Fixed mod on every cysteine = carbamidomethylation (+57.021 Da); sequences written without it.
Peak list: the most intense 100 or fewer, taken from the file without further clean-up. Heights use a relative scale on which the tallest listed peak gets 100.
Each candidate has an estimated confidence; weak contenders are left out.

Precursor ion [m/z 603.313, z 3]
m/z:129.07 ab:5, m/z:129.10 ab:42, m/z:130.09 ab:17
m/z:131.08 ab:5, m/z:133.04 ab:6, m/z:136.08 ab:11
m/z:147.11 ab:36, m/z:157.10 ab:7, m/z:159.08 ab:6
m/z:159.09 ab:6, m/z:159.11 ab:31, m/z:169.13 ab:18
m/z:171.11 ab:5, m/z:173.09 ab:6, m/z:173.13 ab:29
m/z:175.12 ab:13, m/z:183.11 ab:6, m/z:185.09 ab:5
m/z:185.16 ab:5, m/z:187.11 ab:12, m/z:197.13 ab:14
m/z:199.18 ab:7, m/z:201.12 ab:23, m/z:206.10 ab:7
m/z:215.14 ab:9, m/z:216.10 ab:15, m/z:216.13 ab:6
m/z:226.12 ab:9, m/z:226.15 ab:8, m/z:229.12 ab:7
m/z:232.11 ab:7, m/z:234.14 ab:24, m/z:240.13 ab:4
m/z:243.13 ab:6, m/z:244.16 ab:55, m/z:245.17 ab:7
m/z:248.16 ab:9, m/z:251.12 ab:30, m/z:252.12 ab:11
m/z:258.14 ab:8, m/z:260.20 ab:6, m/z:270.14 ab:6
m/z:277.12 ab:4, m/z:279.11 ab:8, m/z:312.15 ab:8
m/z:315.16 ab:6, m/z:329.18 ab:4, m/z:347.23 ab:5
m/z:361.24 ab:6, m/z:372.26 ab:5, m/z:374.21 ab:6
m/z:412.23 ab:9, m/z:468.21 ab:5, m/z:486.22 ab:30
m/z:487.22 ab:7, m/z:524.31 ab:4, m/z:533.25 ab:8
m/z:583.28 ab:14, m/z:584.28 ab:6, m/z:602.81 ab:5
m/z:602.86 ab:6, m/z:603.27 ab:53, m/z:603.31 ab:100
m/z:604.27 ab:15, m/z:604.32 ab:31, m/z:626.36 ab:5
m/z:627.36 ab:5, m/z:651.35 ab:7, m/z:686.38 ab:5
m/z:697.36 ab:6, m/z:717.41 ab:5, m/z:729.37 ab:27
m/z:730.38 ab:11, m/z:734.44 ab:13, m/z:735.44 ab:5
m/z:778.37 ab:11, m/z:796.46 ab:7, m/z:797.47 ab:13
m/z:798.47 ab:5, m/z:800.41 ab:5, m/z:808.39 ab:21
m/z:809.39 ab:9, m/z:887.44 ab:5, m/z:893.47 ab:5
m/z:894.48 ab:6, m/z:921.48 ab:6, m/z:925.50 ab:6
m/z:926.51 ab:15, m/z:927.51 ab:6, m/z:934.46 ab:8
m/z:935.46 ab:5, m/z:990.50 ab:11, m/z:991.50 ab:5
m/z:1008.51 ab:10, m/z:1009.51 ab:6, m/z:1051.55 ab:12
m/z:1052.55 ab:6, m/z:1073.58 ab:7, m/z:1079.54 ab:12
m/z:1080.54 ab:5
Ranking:
1. (pyro)-QDISRPQLSAPVSSDPK - secure, 99%
Modified residues: cyclisation to pyroglutamate on the N-terminus | Chemical formula: C77H126N22O28 | Explained intensity: 33% | Cleavages seen: 8 of 16 | Measured neutral mass: 1806.917 Da | Order not fixed by the main ion series: Q1-R5, P6-Q7, P11-V12, S13-D15
Ions assigned: y1-H2O 129.10, y1-NH3 130.09, y1 147.11, y2-H2O 226.15, y2 244.16, y2 M+1 245.17, a3 312.15, int. QLS 329.18, int. PVSSD 486.22, int. PVSSD M+1 487.22, y5 533.25, b5 583.28, b5 M+1 584.28, y7 729.37, y7 M+1 730.38, y8 800.41, b7 808.39, b7 M+1 809.39, y9 887.44, b8 921.48, b9-H2O 990.50, b9-H2O M+1 991.50, b9 1008.51, b9 M+1 1009.51, a10 1051.55, a10 M+1 1052.55, b10 1079.54, b10 M+1 1080.54
Another precursor seems to contribute: MFEGLTLHQK/2 at m/z 602.31, with b2 279.11, y3 412.23, y5 626.36, y7 796.46, y8 925.50

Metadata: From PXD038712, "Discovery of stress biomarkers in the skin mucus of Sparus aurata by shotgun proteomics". Taxonomy: Sparus aurata. The protease here was trypsin. The instrument used was Q Exactive.